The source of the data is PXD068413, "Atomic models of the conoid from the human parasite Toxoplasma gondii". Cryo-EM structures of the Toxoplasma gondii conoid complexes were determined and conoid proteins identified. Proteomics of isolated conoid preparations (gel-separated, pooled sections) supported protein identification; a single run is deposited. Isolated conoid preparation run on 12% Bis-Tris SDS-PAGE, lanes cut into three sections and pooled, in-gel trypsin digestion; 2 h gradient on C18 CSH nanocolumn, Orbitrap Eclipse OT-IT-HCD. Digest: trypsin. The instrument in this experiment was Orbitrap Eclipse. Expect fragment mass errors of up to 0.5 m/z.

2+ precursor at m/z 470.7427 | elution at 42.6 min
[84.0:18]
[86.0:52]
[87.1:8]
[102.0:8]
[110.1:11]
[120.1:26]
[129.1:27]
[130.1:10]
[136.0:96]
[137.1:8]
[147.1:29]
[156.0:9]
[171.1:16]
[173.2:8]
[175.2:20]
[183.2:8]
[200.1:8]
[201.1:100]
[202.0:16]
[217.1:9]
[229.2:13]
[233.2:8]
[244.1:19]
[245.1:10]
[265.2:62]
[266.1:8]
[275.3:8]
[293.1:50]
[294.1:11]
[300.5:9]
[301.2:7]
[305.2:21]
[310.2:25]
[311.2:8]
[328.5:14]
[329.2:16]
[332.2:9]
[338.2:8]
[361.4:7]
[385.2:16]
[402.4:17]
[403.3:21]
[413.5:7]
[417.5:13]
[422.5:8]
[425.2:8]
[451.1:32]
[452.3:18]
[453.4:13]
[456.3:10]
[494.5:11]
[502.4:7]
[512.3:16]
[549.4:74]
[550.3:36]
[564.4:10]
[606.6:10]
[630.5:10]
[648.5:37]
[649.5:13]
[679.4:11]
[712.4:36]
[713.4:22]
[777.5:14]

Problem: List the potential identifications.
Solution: YEVPFSAK 0.99

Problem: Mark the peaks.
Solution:
201.1,y2-NH3
549.4,y5
265.2,a2
293.1,b2
648.5,y6
550.3,y5 M+1
147.1,y1
120.1,Imm-F
305.2,y3
452.3,y4
777.5,y7
649.5,y6 M+1
200.1,y2-H2O

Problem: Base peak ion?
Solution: The ion y2-NH3 accounts for m/z 201.1: the last 2 residues (AK), charge 1+ after loss of ammonia.

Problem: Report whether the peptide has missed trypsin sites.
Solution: No missed cleavages.

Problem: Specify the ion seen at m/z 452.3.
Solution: Peak at m/z 452.3, assigned y4: the last 4 residues (FSAK), charge 1+.